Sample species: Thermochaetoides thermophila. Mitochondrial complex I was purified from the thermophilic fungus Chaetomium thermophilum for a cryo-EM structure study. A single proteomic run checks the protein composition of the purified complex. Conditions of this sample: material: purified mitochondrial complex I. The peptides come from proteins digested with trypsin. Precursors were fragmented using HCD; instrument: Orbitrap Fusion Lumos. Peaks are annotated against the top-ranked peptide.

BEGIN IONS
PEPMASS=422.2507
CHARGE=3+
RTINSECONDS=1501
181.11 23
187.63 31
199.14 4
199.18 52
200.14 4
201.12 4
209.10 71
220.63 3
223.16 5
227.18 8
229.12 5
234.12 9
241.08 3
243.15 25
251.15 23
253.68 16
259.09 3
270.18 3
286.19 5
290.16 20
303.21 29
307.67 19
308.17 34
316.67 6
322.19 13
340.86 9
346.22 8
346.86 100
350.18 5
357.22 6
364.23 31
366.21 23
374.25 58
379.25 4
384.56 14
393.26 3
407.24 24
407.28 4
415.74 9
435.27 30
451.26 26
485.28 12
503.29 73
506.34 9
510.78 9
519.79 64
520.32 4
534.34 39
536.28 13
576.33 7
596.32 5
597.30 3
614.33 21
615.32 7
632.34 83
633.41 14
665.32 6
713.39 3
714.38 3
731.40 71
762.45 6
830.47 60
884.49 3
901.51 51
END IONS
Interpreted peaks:
303.21,y2
374.25,y3
187.63,y3^2
503.29,y4
632.34,y5
316.67,y5^2
731.40,y6
366.21,y6^2
830.47,y7
415.74,y7^2
901.51,y8
451.26,y8^2
519.79,y9^2
346.86,y9^3
576.33,y10^2
384.56,y10^3
227.18,b2
364.23,b3
435.27,b4
534.34,b5
633.41,b6
762.45,b7
286.19,y2-NH3
357.22,y3-NH3
485.28,y4-H2O
243.15,y4-H2O^2
614.33,y5-H2O
307.67,y5-H2O^2
713.39,y6-H2O
714.38,y6-NH3
884.49,y8-NH3
510.78,y9-H2O^2
346.22,b3-H2O
199.18,a2
407.28,a4
506.34,a5
181.11,internal HA-CO
199.14,internal VV
200.14,internal AK
201.12,internal VE-CO
209.10,internal HA
223.16,internal LH-CO
229.12,internal VE
241.08,internal EE-H2O
251.15,internal LH
259.09,internal EE
270.18,internal AVV
308.17,internal HAV
322.19,internal LHA
407.24,internal HAVV
Possible identities:
1. LLHAVVEEAKR - almost certain
Chemical formula: C56H97N17O16; Calculated mass: 1263.7299 Da; Precursor error: +0.3 ppm; Intensity explained: 92%; Bond coverage: 9 of 10; Protein match: Putative dihydroorotate protein (CTHT_0037330, G0S7X5); Residues: 315-325; Measured neutral mass: 1263.730 Da